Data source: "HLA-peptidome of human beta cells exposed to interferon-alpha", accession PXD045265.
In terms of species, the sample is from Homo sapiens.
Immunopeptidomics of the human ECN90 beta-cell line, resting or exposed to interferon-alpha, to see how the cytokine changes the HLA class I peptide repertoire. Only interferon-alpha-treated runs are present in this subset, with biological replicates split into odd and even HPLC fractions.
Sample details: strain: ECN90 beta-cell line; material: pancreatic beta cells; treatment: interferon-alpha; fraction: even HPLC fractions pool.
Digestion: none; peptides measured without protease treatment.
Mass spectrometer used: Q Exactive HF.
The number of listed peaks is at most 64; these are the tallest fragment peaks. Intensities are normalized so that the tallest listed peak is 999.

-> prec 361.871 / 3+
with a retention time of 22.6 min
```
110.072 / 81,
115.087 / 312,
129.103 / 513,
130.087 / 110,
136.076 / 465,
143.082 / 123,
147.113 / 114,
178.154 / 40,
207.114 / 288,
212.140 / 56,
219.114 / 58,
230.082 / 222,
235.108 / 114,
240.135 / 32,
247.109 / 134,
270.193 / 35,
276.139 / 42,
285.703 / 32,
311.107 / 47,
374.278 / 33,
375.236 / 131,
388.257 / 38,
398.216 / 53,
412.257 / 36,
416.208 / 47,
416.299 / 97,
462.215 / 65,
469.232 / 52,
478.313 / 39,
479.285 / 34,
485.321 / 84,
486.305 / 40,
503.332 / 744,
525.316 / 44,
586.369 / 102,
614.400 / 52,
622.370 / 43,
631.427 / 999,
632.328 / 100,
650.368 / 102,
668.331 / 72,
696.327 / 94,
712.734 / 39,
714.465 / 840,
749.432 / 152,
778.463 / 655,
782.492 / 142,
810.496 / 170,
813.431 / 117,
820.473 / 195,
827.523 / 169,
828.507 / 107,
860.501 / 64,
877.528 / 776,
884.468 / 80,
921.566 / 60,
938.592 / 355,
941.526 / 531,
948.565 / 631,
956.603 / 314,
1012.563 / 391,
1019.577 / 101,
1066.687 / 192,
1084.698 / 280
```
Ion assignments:
147.11,y1
416.30,y3
503.33,y4
631.43,y5
778.46,y6
941.53,y7
1012.56,y8
143.08,b2
129.10,y1-H2O
130.09,y1-NH3
485.32,y4-H2O
486.31,y4-NH3
614.40,y5-NH3
714.47,y6-CH4SO
877.53,y7-CH4SO
948.57,y8-CH4SO
115.09,a2
136.08,Y immonium
Interpretation: AAYM(ox)KSLRK - secure, 99%
Modifications: oxidation on M4
Explained intensity: 61%
Backbone bonds with an ion: 7 of 8
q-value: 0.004
Order taken from the database: L7-R8